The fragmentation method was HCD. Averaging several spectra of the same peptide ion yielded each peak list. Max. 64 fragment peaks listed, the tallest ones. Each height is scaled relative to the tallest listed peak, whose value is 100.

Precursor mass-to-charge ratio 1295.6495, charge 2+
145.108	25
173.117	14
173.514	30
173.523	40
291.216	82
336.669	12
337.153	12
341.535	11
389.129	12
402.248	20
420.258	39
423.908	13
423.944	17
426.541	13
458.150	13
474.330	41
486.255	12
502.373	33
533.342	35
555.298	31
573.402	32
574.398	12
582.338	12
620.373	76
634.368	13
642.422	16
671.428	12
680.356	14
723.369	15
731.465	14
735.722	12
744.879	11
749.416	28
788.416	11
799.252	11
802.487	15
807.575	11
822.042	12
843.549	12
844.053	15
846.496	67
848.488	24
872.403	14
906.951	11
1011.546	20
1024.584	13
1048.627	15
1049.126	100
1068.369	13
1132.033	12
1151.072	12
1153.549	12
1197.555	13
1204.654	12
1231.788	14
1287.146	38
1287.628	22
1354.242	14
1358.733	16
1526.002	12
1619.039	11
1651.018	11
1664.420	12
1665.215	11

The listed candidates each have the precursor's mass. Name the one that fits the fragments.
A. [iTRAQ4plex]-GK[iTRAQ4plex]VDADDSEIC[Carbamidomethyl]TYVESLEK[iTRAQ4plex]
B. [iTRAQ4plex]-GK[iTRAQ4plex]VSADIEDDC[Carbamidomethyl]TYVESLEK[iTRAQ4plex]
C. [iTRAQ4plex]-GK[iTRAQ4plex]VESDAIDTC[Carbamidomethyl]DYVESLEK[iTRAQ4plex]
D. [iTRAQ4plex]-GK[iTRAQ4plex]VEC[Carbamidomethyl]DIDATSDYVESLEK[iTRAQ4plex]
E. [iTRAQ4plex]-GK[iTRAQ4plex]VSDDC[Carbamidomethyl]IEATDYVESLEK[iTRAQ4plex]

B fits best.

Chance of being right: 0.99
Peak labels:
291.216 → y1+
620.373 → y4+
846.496 → b6+
474.330 → b2+
420.258 → y2+
1287.146 → prec-NH3++
533.342 → y3+
573.402 → b3+
749.416 → y5+
145.108 → intact tag
848.488 → y6+
1287.628 → prec-NH3++ 13C
1011.546 → y7+
402.248 → y2-H2O+
642.422 → b4-H2O+
731.465 → b5+
574.398 → b3+ 13C